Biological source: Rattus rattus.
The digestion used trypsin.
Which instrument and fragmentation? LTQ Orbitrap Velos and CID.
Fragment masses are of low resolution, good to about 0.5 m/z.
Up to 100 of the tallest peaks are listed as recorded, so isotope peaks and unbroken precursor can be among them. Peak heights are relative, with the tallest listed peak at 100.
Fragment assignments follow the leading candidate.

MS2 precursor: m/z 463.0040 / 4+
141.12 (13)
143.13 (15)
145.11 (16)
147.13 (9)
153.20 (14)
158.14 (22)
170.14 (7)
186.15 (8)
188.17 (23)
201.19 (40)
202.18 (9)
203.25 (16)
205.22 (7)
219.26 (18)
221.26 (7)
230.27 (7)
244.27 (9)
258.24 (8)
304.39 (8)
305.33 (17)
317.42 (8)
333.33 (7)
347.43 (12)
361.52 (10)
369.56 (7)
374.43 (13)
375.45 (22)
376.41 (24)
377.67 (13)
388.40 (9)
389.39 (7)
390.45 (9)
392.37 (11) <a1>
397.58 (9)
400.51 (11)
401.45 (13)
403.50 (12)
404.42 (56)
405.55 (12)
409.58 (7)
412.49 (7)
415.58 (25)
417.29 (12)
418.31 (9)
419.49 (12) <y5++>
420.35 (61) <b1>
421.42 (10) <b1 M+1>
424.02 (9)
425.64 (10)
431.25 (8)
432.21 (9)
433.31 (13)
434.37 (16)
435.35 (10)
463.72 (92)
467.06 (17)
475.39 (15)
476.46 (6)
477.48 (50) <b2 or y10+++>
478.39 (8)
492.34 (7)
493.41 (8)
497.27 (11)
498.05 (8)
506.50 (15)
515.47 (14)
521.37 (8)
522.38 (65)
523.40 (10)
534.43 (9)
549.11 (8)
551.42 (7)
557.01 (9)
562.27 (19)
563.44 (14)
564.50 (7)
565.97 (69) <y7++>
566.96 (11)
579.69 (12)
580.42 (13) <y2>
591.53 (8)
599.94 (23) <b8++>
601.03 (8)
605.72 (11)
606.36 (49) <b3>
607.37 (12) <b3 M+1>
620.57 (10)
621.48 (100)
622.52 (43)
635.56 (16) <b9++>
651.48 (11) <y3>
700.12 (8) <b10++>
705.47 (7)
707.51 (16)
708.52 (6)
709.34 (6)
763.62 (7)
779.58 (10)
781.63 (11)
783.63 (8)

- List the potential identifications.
  [+304.2054]-DGEIHRGEAEK[+304.2054] 0.99

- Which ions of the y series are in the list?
  y2, y3, y5 and y7.

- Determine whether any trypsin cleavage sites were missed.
  1, after R6.

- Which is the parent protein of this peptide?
  Myelin basic protein (Mbp, A0A8L2QCS8, Rattus norvegicus), residues 131 to 141.

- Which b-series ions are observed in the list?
  b1, b3, b8, b9 and b10.